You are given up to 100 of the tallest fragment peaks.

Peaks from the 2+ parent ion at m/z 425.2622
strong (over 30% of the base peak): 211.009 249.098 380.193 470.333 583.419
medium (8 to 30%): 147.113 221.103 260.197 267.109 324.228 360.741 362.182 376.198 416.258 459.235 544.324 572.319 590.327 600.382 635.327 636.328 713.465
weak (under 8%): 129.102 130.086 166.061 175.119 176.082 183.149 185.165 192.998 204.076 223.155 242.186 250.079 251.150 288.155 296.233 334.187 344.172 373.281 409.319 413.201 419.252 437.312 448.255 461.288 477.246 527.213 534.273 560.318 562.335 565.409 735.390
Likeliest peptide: Q[+0.9840]HLPLIK
Confidence in the match: 0.99
Alternatives: -
Molecular formula: C40H68N10O10; Matched intensity: 59%; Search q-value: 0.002; Neutral mass: 848.510 Da; Order not shown by the fragments: none
Interpreted peaks: y1-H2O 129.102 | y1-NH3 130.086 | y1 147.113 | internal HL-CO 223.155 | y2-H2O 242.186 | b2-H2O 249.098 | b2-NH3 250.079 | internal HL 251.150 | y2 260.197 | b2 267.109 | internal LPL 324.228 | y6^2 360.741 | b3-H2O 362.182 | y3 373.281 | b3 380.193 | prec-H2O^2 416.258 | internal LPLI 437.312 | b4-H2O 459.235 | internal HLPL 461.288 | y4 470.333 | b4 477.246 | a5 562.335 | b5-H2O 572.319 | y5 583.419 | b5 590.327

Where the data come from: The sample material stems from Homo sapiens. Sample conditions: material: synovial tissue biopsy; clinical group: rheumatoid arthritis, lymphoid pathotype; treatment: none (treatment-naive); extract: total proteome. The protease here was trypsin. Tandem mass spectra were obtained on Q Exactive.